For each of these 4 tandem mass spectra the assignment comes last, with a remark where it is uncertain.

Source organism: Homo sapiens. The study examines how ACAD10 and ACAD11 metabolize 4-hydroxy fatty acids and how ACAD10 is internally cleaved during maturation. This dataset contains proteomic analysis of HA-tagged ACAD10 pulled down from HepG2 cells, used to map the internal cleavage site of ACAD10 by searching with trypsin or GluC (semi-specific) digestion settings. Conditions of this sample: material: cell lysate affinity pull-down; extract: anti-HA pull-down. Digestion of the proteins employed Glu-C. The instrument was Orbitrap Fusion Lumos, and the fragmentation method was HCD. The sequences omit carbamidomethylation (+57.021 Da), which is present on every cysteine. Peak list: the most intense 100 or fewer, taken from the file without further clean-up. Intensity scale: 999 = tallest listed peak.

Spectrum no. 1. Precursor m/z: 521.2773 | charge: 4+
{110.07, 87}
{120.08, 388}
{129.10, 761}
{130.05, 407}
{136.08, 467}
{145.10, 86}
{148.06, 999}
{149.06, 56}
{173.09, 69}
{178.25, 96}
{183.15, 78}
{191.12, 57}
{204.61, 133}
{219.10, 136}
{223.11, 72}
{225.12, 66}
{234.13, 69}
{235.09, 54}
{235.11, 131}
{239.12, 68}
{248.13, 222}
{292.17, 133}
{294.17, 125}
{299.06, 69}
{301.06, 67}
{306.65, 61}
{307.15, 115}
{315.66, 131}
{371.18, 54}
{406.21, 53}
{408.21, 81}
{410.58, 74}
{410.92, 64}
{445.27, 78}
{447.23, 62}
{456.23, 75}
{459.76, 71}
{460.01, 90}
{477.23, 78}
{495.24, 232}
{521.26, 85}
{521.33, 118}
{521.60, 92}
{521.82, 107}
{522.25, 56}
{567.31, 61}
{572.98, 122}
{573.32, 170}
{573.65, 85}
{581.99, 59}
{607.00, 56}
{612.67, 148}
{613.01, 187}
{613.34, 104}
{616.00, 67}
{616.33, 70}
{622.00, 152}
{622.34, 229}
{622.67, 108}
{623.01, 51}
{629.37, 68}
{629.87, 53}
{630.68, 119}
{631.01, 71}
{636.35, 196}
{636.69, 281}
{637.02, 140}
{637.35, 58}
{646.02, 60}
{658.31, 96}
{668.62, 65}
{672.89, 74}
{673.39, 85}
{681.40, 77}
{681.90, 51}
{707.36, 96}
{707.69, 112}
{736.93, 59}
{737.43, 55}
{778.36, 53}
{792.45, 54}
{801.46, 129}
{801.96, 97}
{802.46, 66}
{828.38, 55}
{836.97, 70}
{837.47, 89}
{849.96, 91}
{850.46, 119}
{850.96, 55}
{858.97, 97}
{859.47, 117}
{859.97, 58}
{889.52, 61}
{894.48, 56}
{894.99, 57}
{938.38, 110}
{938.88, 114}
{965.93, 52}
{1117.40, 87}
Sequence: YKNVKKQPTGLSKEDFAE 0.99
Precursor mass error: +0.4 ppm
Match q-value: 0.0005
Specificity: one end was not made by the enzyme
Peak labels:
148.06 y1
219.10 y2
292.17 b2
406.21 b3
889.52 b7
445.27 b7++
629.37 b11++
672.89 b12++
736.93 b13++
801.46 b14++
858.97 b15++
572.98 b15+++
622.00 b16+++
130.05 y1-H2O
792.45 b14-H2O++
849.96 b15-H2O++
850.46 b15-NH3++
120.08 imm. F
136.08 imm. Y
149.06 y1 iso1
573.32 b15+++ iso1
573.65 b15+++ iso2
622.34 b16+++ iso1
622.67 b16+++ iso2
623.01 b16+++ iso3
629.87 b11++ iso1
673.39 b12++ iso1
737.43 b13++ iso1
801.96 b14++ iso1
802.46 b14++ iso2
850.96 b15-NH3++ iso1
859.47 b15++ iso1
859.97 b15++ iso2

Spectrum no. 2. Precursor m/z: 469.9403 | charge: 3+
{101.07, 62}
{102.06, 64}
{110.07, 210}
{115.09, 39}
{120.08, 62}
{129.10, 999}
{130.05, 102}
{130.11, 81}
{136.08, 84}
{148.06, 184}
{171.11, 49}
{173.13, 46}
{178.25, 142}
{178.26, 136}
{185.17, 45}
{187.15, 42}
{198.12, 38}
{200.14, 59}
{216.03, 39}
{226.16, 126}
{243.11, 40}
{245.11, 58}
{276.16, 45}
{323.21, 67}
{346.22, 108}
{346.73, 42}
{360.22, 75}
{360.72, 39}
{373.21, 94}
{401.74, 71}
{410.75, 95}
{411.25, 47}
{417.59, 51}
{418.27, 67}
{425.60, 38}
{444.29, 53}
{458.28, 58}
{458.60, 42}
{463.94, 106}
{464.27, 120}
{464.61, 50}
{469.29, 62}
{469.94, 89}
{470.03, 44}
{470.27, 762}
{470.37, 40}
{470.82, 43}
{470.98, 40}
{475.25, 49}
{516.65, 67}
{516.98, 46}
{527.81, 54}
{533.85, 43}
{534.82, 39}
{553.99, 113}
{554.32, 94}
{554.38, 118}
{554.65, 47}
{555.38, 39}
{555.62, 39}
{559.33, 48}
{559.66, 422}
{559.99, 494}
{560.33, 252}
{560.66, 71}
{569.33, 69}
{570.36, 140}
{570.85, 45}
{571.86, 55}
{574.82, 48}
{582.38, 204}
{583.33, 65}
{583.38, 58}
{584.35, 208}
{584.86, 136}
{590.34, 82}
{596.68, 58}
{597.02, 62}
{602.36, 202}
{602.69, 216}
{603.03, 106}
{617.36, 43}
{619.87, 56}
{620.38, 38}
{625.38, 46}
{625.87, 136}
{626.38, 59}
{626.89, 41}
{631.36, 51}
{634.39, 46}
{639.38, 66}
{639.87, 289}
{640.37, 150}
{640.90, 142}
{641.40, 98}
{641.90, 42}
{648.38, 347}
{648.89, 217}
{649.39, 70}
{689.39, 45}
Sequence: AARLGIHTIKVND 0.85
Precursor mass error: -0.2 ppm
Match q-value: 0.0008
Specificity: one end was not made by the enzyme
Peak labels:
475.25 y4
689.39 y6
582.38 b6
360.22 b7++
410.75 b8++
198.12 b4-NH3++
401.74 b8-H2O++
458.28 b9-H2O++
571.86 b11-H2O++
115.09 a2
554.38 a6
463.94 prec-H2O+++
469.94 prec+++
110.07 imm. H
360.72 b7++ iso1
411.25 b8++ iso1
464.27 prec-H2O+++ iso1
464.61 prec-H2O+++ iso2
555.38 a6 iso1
583.38 b6 iso1

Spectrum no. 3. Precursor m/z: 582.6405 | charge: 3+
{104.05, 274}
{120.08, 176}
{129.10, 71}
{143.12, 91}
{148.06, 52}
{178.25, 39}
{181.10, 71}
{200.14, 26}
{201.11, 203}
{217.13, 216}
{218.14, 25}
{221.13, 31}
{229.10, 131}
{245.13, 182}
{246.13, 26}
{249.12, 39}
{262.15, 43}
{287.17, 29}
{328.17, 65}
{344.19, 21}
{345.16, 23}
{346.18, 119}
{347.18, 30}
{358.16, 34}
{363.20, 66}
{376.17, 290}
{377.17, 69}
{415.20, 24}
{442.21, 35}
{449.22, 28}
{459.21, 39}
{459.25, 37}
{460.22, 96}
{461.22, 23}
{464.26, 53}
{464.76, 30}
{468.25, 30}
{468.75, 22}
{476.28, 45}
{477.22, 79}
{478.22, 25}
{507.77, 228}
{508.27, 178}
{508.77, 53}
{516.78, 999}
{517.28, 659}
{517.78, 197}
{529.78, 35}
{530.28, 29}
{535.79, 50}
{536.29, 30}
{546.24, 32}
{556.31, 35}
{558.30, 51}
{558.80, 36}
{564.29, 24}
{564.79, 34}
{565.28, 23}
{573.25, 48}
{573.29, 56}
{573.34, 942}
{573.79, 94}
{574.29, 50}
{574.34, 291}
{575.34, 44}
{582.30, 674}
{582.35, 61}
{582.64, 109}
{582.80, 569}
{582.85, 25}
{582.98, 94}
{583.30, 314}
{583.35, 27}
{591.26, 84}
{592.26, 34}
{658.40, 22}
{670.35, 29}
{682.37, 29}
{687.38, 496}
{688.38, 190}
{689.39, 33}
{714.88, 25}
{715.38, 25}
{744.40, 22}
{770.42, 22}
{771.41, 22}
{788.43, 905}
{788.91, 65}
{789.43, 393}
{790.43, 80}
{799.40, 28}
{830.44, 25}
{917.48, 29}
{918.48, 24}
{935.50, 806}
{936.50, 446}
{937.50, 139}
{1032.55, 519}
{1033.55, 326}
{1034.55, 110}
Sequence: KAEAETTLAEVMPILE as its M+1 isotope 0.30
Peak labels:
148.06 y1
200.14 b2
104.05 imm. M

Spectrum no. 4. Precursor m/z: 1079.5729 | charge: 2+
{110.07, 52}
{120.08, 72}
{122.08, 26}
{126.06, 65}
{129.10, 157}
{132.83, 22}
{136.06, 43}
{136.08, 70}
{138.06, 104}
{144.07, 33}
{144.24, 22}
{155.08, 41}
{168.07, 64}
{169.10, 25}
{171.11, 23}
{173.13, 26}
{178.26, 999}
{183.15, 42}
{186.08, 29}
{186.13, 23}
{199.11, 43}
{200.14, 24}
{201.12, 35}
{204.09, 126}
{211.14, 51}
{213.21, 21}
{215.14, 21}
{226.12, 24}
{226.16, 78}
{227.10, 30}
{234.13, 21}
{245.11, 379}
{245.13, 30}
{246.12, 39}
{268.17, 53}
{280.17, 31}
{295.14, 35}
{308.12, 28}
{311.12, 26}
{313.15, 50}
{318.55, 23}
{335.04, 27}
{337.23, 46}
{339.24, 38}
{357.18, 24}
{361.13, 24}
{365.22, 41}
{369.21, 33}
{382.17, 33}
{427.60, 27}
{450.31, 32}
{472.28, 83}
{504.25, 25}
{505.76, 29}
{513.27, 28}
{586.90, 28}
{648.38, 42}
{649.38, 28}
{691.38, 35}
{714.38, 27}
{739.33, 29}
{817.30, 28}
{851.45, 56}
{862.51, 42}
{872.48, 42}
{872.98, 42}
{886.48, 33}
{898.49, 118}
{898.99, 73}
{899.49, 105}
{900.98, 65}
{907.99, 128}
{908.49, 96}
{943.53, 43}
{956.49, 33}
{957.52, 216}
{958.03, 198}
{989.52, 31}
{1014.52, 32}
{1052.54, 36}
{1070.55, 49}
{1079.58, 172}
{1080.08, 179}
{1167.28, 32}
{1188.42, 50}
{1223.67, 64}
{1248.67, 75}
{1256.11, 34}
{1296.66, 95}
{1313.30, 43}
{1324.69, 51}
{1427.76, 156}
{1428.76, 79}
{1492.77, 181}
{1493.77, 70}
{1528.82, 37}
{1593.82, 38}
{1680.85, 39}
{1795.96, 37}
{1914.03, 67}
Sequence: LPGPLSTPVPELPGPPATAVPE plus a sodium ion in place of a proton (+21.982 Da), site not determined 0.40
Peak labels:
245.11 y2
1296.66 y13
1492.77 y15
1593.82 y16
1680.85 y17
211.14 b2
268.17 b3
365.22 b4
862.51 b9
1223.67 b12
1914.03 b20
227.10 y2-H2O
648.38 b7-H2O
183.15 a2
337.23 a4
1079.58 prec++
369.21 internal TAVP
246.12 y2 iso1
649.38 b7-H2O iso1
1080.08 prec++ iso1
1493.77 y15 iso1